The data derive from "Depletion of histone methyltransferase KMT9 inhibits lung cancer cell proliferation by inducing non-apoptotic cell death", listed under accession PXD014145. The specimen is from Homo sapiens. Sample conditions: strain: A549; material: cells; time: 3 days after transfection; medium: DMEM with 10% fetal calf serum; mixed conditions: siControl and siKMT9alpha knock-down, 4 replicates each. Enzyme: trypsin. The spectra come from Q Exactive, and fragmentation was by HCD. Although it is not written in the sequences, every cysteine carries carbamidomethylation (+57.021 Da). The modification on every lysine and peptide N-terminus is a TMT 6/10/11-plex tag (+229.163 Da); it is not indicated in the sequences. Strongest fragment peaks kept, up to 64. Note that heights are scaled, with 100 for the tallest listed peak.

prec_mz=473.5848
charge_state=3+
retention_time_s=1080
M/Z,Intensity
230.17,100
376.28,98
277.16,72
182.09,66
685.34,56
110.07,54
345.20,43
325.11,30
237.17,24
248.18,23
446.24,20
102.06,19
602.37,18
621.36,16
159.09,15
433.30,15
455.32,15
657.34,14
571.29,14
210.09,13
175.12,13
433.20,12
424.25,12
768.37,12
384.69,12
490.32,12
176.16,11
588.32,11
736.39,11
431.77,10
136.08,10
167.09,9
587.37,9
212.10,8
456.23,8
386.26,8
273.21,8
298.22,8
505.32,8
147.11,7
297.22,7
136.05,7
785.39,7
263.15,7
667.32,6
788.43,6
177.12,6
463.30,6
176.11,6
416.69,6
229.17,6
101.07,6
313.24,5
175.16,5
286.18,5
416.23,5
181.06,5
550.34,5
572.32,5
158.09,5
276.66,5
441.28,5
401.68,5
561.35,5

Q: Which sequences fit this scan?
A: DEPNM(ox)NPK
Probability correct: 98%
Lower-ranked matches: -

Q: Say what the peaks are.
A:
230.17	intact tag
376.28	y1
685.34	b4
345.20	b1
237.17	y2++
446.24	a2
102.06	imm E
455.32	y2-H2O
657.34	a4
571.29	b3
768.37	b5-CH4SO
587.37	y3
456.23	b2-H2O
667.32	b4-H2O

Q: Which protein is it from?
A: Myoferlin (MYOF, Q9NZM1), residues 1988 to 1995 (other genes whose proteins hold it: 1).

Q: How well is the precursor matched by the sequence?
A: The computed m/z is 473.5832; the error is therefore +3.4 ppm.

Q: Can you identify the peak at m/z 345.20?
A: That peak, m/z 345.20, is b1: the first residue (D), charge 1+.

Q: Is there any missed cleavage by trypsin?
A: There are none.